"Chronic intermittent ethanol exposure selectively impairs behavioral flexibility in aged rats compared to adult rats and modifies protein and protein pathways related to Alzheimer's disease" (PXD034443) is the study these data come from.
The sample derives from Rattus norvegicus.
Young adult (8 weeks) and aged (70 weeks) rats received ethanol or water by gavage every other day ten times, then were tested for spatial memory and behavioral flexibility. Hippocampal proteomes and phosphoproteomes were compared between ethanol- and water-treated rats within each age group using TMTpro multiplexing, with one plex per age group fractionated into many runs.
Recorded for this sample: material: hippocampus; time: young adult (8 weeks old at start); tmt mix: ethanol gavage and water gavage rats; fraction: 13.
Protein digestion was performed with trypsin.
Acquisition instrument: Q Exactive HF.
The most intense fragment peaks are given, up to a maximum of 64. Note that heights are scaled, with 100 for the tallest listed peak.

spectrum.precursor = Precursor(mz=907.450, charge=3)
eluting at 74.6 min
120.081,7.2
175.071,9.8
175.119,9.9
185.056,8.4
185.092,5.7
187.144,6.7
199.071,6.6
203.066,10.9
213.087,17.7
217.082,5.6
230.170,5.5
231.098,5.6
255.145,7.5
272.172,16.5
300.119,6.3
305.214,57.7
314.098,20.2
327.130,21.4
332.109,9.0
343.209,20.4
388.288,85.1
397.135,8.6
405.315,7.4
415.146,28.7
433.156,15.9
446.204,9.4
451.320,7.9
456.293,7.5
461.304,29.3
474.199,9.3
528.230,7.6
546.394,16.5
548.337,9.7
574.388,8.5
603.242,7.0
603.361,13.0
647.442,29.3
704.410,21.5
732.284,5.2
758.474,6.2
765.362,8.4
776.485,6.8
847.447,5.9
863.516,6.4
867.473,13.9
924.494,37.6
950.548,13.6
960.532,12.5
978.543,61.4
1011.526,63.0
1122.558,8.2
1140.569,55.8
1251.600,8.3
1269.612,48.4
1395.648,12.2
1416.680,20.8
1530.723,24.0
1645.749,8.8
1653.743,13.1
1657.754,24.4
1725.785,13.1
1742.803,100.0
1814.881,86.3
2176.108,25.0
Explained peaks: y1 (175.119), y2 (272.172), y3 (343.209), y4 (456.293), y5 (603.361), y6 (704.410), y7 (867.473), y8 (924.494), y9 (1011.526), y10 (1140.569), y11 (1269.612), y12 (1416.680), y13 (1530.723), y14 (1645.749), y15 (1742.803), b2 (203.066), b3 (332.109), b4 (433.156), b6 (978.543), y2-NH3 (255.145), y10-H2O (1122.558), y11-H2O (1251.600), y15-NH3 (1725.785), b2-H2O (185.056), b3-H2O (314.098), b4-H2O (415.146), b5-H2O (528.230), b6-H2O (960.532), a2 (175.071), a6 (950.548), int(PD-CO) (185.092), int(SE-H2O) (199.071), int(PD) (213.087), int(SE) (217.082), int(ET) (231.098), int(PDN) (327.130), int(PDNF) (474.199), int(LK(tmtpro)) (546.394), int(PDNFE) (603.242), int(TLK(tmtpro)) (647.442), int(PDNFEE) (732.284), int(LK(tmtpro)PD) (758.474), int(ETLK(tmtpro)) (776.485), immonium F (120.081), cleaved tag (305.214)
Top hit: DSETLK(tmtpro)PDNFEESGYTFIAPR
Reliability: 0.99
PTMs: a TMTpro tag on K6
Theoretical neutral mass: 2719.3302 Da
Share of listed intensity explained: 71%
Bonds covered: 18 of 20
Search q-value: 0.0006
Measured neutral mass: 2719.328 Da
Order taken from the database: D1-S2, L5-K6